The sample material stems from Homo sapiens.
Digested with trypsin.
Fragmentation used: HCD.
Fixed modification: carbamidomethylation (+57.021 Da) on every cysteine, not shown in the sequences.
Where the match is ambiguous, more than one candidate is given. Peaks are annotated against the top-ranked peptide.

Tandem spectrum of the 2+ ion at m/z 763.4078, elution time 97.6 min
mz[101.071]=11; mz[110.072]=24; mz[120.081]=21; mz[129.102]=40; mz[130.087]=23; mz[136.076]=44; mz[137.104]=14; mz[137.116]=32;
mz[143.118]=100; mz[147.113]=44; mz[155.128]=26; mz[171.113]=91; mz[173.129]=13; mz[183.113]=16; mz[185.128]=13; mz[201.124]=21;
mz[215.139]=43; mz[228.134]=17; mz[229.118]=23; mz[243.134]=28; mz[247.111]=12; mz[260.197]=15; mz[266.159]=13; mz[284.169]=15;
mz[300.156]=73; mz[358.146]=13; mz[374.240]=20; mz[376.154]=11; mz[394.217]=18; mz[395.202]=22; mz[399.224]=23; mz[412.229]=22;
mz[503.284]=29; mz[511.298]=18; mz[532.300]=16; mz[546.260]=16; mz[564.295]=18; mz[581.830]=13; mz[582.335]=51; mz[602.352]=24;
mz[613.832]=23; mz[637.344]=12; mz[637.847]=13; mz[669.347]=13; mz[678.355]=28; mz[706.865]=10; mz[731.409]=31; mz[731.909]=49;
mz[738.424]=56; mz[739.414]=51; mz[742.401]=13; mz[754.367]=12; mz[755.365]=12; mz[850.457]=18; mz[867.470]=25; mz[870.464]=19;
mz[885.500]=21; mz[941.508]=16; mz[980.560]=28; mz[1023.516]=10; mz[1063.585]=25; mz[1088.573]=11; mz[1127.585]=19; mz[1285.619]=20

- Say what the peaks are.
  imm. Q at 101.071 | imm. H at 110.072 | y1-H2O at 129.102 | y1-NH3 at 130.087 | a2 at 143.118 | y1 at 147.113 | b2 at 171.113 | internal VE-CO at 201.124 | internal NL at 228.134 | internal VE at 229.118 | internal VM(ox) at 247.111 | y2 at 260.197 | b3 at 300.156 | internal EVM(ox)-H2O at 358.146 | y3 at 374.240 | internal EVM(ox) at 376.154 | b4 at 399.224 | y4 at 503.284 | y9-CH4SO++ at 532.300 | b5 at 546.260 | y9++ at 564.295 | y10-CH4SO++ at 581.830 | y5 at 602.352 | y10++ at 613.832 | y11-H2O++ at 669.347 | y11++ at 678.355 | precursor-CH4SO++ at 731.409 | precursor-CH4SO++ iso1 at 731.909 | y6 at 739.414 | y7 at 867.470 | y8 at 980.560 | y9-CH4SO at 1063.585 | b10-CH4SO at 1088.573 | y9 at 1127.585

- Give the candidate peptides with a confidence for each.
  AVEVM(ox)IQHVENLK - 99%

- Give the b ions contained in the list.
  b2, b3, b4 and b5.